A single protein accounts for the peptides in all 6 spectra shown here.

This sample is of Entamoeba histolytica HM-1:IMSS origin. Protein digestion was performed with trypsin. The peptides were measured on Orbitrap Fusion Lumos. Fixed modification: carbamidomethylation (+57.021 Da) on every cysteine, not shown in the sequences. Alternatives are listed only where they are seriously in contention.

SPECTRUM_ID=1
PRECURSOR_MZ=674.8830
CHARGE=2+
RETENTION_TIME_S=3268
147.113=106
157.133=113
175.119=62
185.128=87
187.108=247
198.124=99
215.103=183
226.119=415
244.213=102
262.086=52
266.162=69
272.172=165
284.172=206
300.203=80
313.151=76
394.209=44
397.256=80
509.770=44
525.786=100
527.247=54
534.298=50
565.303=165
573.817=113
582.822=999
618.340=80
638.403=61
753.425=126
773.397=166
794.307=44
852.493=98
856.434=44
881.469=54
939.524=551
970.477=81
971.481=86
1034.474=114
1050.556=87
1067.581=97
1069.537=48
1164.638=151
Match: IAPQSVDQLLHK
Conf.: near certain
Could also be: none
Peak labels: 147.113 = y1 | 284.172 = y2 | 397.256 = y3 | 638.403 = y5 | 753.425 = y6 | 852.493 = y7 | 939.524 = y8 | 1067.581 = y9 | 534.298 = y9++ | 1164.638 = y10 | 582.822 = y10++ | 618.340 = y11++ | 185.128 = b2 | 266.162 = y2-H2O | 1050.556 = y9-NH3 | 525.786 = y9-NH3++ | 573.817 = y10-H2O++ | 157.133 = a2 | 187.108 = int. SV | 198.124 = int. PQ-CO | 215.103 = int. VD | 226.119 = int. PQ | 313.151 = int. PQS | 527.247 = int. PQSVD

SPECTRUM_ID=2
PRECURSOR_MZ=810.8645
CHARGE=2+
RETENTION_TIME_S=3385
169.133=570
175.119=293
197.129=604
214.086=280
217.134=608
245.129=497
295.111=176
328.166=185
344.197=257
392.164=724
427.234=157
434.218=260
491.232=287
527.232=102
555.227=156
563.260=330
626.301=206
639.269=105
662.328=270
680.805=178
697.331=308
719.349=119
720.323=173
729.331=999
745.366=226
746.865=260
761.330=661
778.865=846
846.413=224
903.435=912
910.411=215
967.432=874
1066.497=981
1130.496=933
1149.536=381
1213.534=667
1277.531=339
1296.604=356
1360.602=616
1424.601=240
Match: VPFM(ox)YGTM(ox)VECVR
Conf.: near certain
Could also be: none
Peak labels: 175.119 = y1 | 434.218 = y3 | 563.260 = y4 | 662.328 = y5 | 910.411 = y7 | 967.432 = y8 | 1130.496 = y9 | 1277.531 = y10 | 639.269 = y10++ | 1424.601 = y11 | 761.330 = y12++ | 197.129 = b2 | 344.197 = b3 | 491.232 = b4 | 745.366 = y6-CH4SO | 846.413 = y7-CH4SO | 903.435 = y8-CH4SO | 1066.497 = y9-CH4SO | 1213.534 = y10-CH4SO | 1360.602 = y11-CH4SO | 729.331 = y12-CH4SO++ | 427.234 = b4-CH4SO | 169.133 = a2 | 778.865 = precursor-CH4SO++ | 392.164 = int. PFM(ox) | 555.227 = int. PFM(ox)Y

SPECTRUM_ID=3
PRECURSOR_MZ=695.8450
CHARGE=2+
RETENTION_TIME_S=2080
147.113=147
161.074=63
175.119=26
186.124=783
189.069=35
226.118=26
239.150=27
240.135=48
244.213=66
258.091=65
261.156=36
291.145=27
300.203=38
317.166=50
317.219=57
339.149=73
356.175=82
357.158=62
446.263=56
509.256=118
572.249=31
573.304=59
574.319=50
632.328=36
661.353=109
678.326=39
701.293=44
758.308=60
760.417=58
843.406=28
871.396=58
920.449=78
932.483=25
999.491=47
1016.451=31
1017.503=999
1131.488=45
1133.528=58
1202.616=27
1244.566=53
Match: GMGKPCVSGAEGIK
Conf.: near certain
Could also be: none
Peak labels: 147.113 = y1 | 317.219 = y3 | 446.263 = y4 | 574.319 = y6 | 661.353 = y7 | 760.417 = y8 | 920.449 = y9 | 1017.503 = y10 | 509.256 = y10++ | 573.304 = y11++ | 1202.616 = y12 | 189.069 = b2 | 1131.488 = b12 | 1244.566 = b13 | 999.491 = y10-H2O | 356.175 = b4-H2O | 357.158 = b4-NH3 | 161.074 = a2 | 186.124 = int. GK | 258.091 = int. PC | 317.166 = int. MGK | 572.249 = int. PCVSGA

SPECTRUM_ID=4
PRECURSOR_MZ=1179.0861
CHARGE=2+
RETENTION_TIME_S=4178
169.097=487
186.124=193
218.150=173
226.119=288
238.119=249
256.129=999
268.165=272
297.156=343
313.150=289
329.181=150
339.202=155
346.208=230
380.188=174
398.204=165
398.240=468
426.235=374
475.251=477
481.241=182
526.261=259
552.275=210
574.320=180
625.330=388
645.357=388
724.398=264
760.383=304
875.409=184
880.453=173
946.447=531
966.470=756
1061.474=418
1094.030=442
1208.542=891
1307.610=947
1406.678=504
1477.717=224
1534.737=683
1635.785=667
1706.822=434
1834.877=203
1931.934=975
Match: GLPASPGAATGAVVFDADDAVEQAK
Conf.: near certain
Could also be: none
Peak labels: 218.150 = y2 | 346.208 = y3 | 475.251 = y4 | 574.320 = y5 | 645.357 = y6 | 760.383 = y7 | 875.409 = y8 | 946.447 = y9 | 1061.474 = y10 | 1208.542 = y11 | 1307.610 = y12 | 1406.678 = y13 | 1477.717 = y14 | 1534.737 = y15 | 1635.785 = y16 | 1706.822 = y17 | 1834.877 = y19 | 1931.934 = y20 | 966.470 = y20++ | 1094.030 = y23++ | 268.165 = b3 | 339.202 = b4 | 426.235 = b5 | 880.453 = b11 | 329.181 = y3-NH3 | 398.240 = a5 | 169.097 = int. PA | 226.119 = int. PGA | 238.119 = int. PAS-H2O | 256.129 = int. PAS | 297.156 = int. PGAA | 313.150 = int. ASPG | 398.204 = int. PGAAT | 481.241 = int. PASPGA

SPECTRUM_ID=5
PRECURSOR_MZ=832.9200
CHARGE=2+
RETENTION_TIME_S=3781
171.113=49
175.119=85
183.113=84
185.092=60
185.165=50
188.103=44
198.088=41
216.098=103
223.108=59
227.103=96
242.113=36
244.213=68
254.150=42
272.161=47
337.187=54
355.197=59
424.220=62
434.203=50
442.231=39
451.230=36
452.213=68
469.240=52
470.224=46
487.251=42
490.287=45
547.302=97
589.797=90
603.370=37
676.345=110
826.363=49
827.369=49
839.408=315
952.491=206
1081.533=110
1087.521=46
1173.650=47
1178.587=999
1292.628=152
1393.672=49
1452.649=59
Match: LGTTNPEIYEMQIR
Conf.: near certain
Could also be: none
Peak labels: 175.119 = y1 | 547.302 = y4 | 676.345 = y5 | 839.408 = y6 | 952.491 = y7 | 1081.533 = y8 | 1178.587 = y9 | 589.797 = y9++ | 1292.628 = y10 | 1393.672 = y11 | 171.113 = b2 | 272.161 = b3 | 487.251 = b5 | 254.150 = b3-H2O | 355.197 = b4-H2O | 469.240 = b5-H2O | 470.224 = b5-NH3 | 188.103 = int. TN-CO | 198.088 = int. TN-H2O | 216.098 = int. TN | 227.103 = int. PE

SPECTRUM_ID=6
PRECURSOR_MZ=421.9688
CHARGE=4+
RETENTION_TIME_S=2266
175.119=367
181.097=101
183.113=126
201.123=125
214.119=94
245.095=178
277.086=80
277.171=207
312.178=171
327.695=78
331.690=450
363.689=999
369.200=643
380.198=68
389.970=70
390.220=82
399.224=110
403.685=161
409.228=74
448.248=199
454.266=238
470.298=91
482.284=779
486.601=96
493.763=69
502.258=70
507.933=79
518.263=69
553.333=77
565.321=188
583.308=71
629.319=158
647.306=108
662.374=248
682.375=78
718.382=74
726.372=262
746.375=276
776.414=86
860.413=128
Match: VKELM(ox)EVNPM(ox)IGHR
Conf.: near certain
Could also be: none
Peak labels: 175.119 = y1 | 312.178 = y2 | 369.200 = y3 | 482.284 = y4 | 629.319 = y5 | 726.372 = y6 | 363.689 = y6++ | 470.298 = b4 | 746.375 = b6 | 565.321 = y5-CH4SO | 662.374 = y6-CH4SO | 331.690 = y6-CH4SO++ | 776.414 = y7-CH4SO | 553.333 = b5-CH4SO | 682.375 = b6-CH4SO | 718.382 = a6 | 214.119 = int. VN | 245.095 = int. PM(ox) | 277.086 = int. M(ox)E | 518.263 = int. KELM(ox)

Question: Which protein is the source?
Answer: Pyruvate, phosphate dikinase (PPDK, P37213).

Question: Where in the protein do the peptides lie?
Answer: IAPQSVDQLLHK (370-381), GLPASPGAATGAVVFDADDAVEQAK (395-419), GMGKPCVSGAEGIK (461-474), VKELMEVNPMIGHR (659-672), LGTTNPEIYEMQIR (676-689), VPFMYGTMVECVR (743-755).

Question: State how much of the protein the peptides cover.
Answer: 92 of the 885 residues, or 10%.